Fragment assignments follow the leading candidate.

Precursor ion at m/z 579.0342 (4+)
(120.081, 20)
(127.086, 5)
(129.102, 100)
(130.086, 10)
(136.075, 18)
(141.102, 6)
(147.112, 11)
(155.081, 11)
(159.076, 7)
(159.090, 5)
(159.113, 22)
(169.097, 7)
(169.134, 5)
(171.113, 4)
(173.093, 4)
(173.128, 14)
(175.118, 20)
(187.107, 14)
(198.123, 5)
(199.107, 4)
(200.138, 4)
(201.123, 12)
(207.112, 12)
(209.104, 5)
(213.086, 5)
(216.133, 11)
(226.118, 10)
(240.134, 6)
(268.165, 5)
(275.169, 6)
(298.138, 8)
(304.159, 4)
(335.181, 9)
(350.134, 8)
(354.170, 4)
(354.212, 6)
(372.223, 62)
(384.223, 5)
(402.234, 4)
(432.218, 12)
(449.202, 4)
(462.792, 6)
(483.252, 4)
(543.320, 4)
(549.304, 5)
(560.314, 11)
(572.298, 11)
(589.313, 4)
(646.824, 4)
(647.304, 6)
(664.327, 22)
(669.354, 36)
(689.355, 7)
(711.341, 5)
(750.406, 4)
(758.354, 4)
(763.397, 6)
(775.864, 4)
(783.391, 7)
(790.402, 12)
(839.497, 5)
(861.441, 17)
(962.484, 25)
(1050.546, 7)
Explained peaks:
175.118 → y(1) +R
304.159 → y(2) +E
432.218 → y(3) +Q
560.314 → y(4) +K
689.355 → y(5) +E
790.402 → y(6) +T
861.441 → y(7) +A
962.484 → y(8) +T
589.313 → y(10) 2+ +SK
646.824 → y(11) 2+ +D
711.341 → y(12) 2+ +E
775.864 → y(13) 2+ +E
216.133 → b(2) +KS
402.234 → b(4) +VS
549.304 → b(5) +F
664.327 → b(6) +D
763.397 → b(7) +V
198.123 → b(2)-H2O
199.107 → b(2)-NH3
384.223 → b(4)-H2O
647.304 → b(6)-NH3
350.134 → internal SFD
449.202 → internal VSFD
120.081 → imm F
Likeliest peptide: KSVSFDVEEDSKTATEKQER
ID confidence: 0.99
PTMs: none
Theoretical neutral mass: 2312.1132 Da
Mass error: -2.4 ppm
Matched intensity: 32%
Bond coverage: 16 of 19
Observed mass: 2312.108 Da
Residues whose order the peaks leave open: K1-S2, V3-S4, S11-K12
Probably co-isolated: ISVKKEPGLNPAEPGAK (3+, m/z 579.00): y(1) 147.112, b(2) 201.123, y(3) 275.169, y(4) 372.223, y(6) 572.298, y(7) 669.354, y(8) 783.391, b(8) 839.497

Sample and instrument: Sample conditions: material: conidial surface peptides (trypsin shaving); medium: potato dextrose agar. The protease used was trypsin. The measurements were made on Q Exactive HF.